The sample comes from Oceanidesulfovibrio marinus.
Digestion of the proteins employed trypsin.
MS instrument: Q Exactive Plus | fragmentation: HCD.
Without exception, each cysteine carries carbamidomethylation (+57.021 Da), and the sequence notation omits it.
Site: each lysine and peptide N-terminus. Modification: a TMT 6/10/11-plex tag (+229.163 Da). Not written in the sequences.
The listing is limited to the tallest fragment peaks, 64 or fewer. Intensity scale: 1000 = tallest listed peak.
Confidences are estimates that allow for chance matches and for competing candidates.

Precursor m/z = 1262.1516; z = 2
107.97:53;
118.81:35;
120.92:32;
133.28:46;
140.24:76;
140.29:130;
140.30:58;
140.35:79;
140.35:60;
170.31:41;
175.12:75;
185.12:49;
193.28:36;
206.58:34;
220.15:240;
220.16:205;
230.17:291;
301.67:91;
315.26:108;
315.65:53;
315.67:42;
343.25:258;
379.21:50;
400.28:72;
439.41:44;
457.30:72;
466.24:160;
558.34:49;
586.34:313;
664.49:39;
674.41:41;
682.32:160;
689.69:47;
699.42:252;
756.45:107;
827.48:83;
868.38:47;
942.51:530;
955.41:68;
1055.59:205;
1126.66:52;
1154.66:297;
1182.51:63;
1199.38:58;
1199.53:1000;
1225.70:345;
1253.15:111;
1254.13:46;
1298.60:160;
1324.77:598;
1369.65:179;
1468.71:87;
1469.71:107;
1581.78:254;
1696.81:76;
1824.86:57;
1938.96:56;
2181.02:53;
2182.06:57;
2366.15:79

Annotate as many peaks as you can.
y1 175.12
y3 379.21
y4 466.24
y6 682.32
y8 868.38
y9 955.41
y11 1199.53
y12 1298.60
y13 1369.65
y14 1468.71
y15 1581.78
y16 1696.81
y18 1824.86
b1 343.25
b2 400.28
b3 457.30
b4 586.34
b5 699.42
b6 756.45
b7 827.48
b8 942.51
b9 1055.59
b10 1154.66
b11 1225.70
b12 1324.77
y11-NH3 1182.51
a1 315.26
a4 558.34
p-H2O++ 1253.15
cleaved tag 230.17
y14 isotope 1469.71

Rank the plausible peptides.
LGGELGADLVAVPFSGESESFGR
Match confidence: 0.99

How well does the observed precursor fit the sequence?
The calculated value is m/z 1262.1501, and the resulting error is +1.2 ppm.

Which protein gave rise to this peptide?
Fructose-bisphosphate aldolase (E8L03_15230, A0ABX6NHT3), residues 166 to 188 (not unique: other genes encoding it, 1).

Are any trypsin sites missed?
Count: 0.